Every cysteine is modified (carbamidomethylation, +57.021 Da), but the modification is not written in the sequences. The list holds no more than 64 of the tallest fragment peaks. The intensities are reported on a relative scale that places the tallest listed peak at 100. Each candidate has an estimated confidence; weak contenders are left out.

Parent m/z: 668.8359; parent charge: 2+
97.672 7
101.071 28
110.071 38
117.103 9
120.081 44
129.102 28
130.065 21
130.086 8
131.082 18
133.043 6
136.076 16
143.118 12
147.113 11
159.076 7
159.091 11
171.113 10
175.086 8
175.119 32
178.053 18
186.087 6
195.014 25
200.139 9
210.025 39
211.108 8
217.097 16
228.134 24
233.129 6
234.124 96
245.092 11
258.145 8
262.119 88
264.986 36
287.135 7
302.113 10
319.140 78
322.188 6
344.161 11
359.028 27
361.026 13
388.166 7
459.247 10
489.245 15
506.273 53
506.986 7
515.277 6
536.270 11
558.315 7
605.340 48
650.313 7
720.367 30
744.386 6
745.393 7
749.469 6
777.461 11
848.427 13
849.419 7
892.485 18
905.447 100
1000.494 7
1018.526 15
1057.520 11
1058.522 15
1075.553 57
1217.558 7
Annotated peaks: y1 at 175.12; y4 at 506.27; y5 at 605.34; y6 at 720.37; y7 at 848.43; y8 at 905.45; y9 at 1018.53; y10 at 1075.55; b2 at 262.12; b3 at 319.14; b5 at 489.25; y10-NH3 at 1058.52; b2-NH3 at 245.09; b3-NH3 at 302.11; a2 at 234.12; int GI-CO at 143.12; int GI at 171.11; int GQ at 186.09; int GIG at 228.13; Q immonium at 101.07; F immonium at 120.08; Y immonium at 136.08
Assignment: NFGIGQDVPYAR
Estimated probability: 99%
PTMs: none
Molecular formula: C60H89N17O18
Theoretical neutral mass: 1335.6571 Da
Error: +0.1 ppm
Explained intensity: 60%
Bonds covered: 8 of 11
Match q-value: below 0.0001
Protein: 60S ribosomal protein L7a (LtaPh_0705141, A0A640KAA6)
Position in protein: 34-45
Species: Leishmania tarentolae
Order not fixed by the main ion series: N1-F2, P9-A11

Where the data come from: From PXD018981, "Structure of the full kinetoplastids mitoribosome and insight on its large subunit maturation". The study covers Leishmania tarentolae and Trypanosoma cruzi cruzi. Cleaved with trypsin. What were the spectra measured on? Q Exactive.